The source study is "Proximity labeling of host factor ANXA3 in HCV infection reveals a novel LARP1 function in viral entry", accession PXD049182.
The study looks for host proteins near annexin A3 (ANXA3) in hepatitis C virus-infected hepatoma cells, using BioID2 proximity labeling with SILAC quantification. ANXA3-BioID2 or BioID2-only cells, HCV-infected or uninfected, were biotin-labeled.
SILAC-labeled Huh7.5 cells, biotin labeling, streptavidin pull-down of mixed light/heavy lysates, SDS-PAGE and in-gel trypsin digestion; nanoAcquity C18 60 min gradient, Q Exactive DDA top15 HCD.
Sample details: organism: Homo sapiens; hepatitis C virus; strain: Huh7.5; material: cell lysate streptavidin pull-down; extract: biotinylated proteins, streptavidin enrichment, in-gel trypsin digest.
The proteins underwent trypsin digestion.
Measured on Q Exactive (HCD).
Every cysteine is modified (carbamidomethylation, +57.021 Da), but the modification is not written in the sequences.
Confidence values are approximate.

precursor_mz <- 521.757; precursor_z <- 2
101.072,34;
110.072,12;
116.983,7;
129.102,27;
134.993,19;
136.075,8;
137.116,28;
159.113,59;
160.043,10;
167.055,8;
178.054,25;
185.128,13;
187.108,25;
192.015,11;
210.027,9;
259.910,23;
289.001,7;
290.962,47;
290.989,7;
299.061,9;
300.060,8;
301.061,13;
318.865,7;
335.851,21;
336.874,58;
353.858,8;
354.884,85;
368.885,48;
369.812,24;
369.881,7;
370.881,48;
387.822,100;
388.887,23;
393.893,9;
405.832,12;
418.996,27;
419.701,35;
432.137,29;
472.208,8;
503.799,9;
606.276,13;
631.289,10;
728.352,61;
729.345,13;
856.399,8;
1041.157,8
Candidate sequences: {"SVQPTSEER(+10.01)": 0.99}
PTMs: a heavy SILAC label on R9 | Monoisotopic mass: 1041.4966 Da | Share of listed intensity explained: 24% | Cleavages seen: 5 of 8 | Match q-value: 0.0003 | From protein: Septin-9 (SEPTIN9, Q9UHD8) | Location: 327-335 | Measured neutral mass: 1041.499 Da | Residues whose order the peaks leave open: S1-V2, T5-E7
Fragment ions:
y(1)	185.128
y(5)	631.289
y(6)	728.352
y(7)	856.399
b(2)	187.108
b(7)	729.345
y(7)-H2O²⁺	419.701
a(2)	159.113
immonium Q	101.072